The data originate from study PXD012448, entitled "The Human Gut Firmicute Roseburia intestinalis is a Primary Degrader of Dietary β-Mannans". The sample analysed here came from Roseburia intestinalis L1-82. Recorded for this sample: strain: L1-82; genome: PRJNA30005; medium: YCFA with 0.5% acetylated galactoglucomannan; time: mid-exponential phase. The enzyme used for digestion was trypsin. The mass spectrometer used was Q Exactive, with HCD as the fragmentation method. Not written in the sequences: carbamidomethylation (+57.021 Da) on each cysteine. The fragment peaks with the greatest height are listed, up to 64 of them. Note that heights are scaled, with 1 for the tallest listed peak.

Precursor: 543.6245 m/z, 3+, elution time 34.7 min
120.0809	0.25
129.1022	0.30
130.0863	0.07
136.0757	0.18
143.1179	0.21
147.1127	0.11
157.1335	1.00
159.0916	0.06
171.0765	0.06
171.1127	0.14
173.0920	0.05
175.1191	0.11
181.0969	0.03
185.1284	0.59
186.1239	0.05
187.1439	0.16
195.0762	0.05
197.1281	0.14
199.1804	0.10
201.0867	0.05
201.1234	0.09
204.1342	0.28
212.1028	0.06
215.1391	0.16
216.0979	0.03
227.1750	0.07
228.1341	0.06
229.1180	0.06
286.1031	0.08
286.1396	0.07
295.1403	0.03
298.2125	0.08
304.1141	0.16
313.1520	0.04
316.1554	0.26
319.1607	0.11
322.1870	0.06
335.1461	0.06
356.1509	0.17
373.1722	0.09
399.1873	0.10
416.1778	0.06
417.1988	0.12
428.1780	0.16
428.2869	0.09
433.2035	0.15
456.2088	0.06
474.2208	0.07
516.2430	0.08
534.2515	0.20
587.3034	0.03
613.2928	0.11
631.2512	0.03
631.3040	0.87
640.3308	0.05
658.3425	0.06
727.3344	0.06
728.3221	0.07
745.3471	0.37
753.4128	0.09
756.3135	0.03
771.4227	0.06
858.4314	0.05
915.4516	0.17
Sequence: AILTSDLGINPTNDGK (0.99)
Mods: none
Calculated monoisotopic mass: 1627.8417 Da
Precursor mass error: +6.1 ppm
Explained intensity: 81%
Bond coverage: 11 of 15
Species: Roseburia intestinalis
Measured neutral mass: 1627.852 Da
Ions assigned: y1-H2O = 129.1022, y1-NH3 = 130.0863, internal LG-CO = 143.1179, y1 = 147.1127, a2 = 157.1335, internal LG = 171.1127, b2 = 185.1284, y2-H2O = 186.1239, internal LT-CO = 187.1439, internal LT-H2O = 197.1281, internal IL-CO = 199.1804, internal DL-CO = 201.1234, y2 = 204.1342, internal NP = 212.1028, internal LT = 215.1391, internal TN = 216.0979, internal IL = 227.1750, internal IN = 228.1341, internal DL = 229.1180, internal TSD-H2O = 286.1031, internal DLG = 286.1396, internal NPT-H2O = 295.1403, b3 = 298.2125, internal TSD = 304.1141, internal NPT = 313.1520, y6++ = 316.1554, y3 = 319.1607, internal SDLG = 373.1722, y4-NH3 = 416.1778, internal LTSD = 417.1988, internal PTND = 428.1780, y4 = 433.2035, y5-H2O = 516.2430, y5 = 534.2515, y6-H2O = 613.2928, y6 = 631.3040, y7-H2O = 727.3344, y7-NH3 = 728.3221, y7 = 745.3471, b8-H2O = 753.4128, b8 = 771.4227, y8 = 858.4314, y9 = 915.4516